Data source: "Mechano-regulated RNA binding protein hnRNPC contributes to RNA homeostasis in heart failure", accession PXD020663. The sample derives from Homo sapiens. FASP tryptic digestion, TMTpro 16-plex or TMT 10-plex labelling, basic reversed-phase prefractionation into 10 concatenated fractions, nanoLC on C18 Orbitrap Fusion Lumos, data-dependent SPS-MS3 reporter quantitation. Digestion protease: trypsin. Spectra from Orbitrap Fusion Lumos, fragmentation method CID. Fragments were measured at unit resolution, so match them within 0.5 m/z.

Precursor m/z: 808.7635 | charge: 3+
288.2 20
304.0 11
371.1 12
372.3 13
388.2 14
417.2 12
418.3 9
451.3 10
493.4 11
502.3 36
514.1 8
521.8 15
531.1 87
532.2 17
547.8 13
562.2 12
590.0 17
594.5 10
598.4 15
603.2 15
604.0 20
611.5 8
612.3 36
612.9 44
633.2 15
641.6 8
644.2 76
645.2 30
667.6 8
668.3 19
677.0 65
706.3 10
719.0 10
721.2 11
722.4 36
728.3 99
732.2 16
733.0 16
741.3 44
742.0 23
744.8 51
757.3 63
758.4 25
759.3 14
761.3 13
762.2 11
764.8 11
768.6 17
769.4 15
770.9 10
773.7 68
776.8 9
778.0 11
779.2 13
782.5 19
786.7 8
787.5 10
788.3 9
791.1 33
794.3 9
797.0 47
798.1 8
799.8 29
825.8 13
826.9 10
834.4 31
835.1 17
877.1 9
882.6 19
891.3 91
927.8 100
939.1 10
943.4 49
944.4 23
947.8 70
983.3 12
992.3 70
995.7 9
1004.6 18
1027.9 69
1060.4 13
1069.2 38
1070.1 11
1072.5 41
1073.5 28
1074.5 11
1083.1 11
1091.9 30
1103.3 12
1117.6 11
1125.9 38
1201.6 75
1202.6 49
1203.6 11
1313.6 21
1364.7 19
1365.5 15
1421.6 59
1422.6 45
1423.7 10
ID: LEQAEK(+304.21)GYEEWLLNEIR
Reliability: secure
Chemical formula: C103[13C]7H171N25[15N]2O34; Calculated monoisotopic mass: 2423.2657 Da; Error: +1.2 ppm; Explained intensity: 61%; Cleavages seen: 15 of 16; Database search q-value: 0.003; Observed mass: 2423.269 Da; Order not fixed by the main ion series: L1-E2
Ions assigned: 288.2: y2+; 417.2: y3+; 531.1: y4+; 644.2: y5+; 757.3: y6+; 943.4: y7+; 1072.5: y8+; 1201.6: y9+; 1364.7: y10+; 1421.6: y11+; 927.8: y12++; 992.3: y13++; 1027.9: y14++; 1091.9: y15++; 728.3: y15+++; 371.1: b3+; 502.3: b6++; 1060.4: b7+; 612.3: b8++; 677.0: b9++; 741.3: b10++; 834.4: b11++; 891.3: b12++; 947.8: b13++; 1004.6: b14++; 1069.2: b15++; 1125.9: b16++; 667.6: b9-H2O++; 532.2: y4+ isotope; 645.2: y5+ isotope; 758.4: y6+ isotope; 944.4: y7+ isotope; 1073.5: y8+ isotope; 1202.6: y9+ isotope; 1365.5: y10+ isotope; 1422.6: y11+ isotope